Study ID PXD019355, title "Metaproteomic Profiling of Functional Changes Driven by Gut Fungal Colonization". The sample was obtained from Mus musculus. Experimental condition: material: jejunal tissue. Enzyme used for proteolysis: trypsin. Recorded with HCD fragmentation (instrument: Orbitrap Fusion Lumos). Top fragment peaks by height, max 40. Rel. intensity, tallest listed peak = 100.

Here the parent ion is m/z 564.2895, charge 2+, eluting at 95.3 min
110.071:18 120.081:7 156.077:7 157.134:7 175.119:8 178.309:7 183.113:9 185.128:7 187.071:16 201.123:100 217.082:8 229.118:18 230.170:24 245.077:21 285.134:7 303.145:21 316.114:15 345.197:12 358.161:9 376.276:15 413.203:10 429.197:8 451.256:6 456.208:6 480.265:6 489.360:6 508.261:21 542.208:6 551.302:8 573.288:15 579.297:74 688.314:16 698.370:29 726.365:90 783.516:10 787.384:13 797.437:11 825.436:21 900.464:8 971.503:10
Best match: [TMT6plex]-DYAFVHF
Match confidence: good
Close rivals: none close
Elemental formula: C53[13C]4H75N10[15N]O13 | Monoisotopic mass: 1126.5650 Da | Precursor mass error: -0.5 ppm | Bonds covered: 5 of 6 | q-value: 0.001 | Observed mass: 1126.564 Da | Order not shown by the fragments: H6-F7
Labelled peaks: imm(H) 110.071 | imm(F) 120.081 | intact tag 230.170 | y2-H2O 285.134 | y2 303.145 | b1 345.197 | a2 480.265 | b2 508.261 | a3 551.302 | b3 579.297 | a4 698.370 | b4 726.365 | a5 797.437 | b5 825.436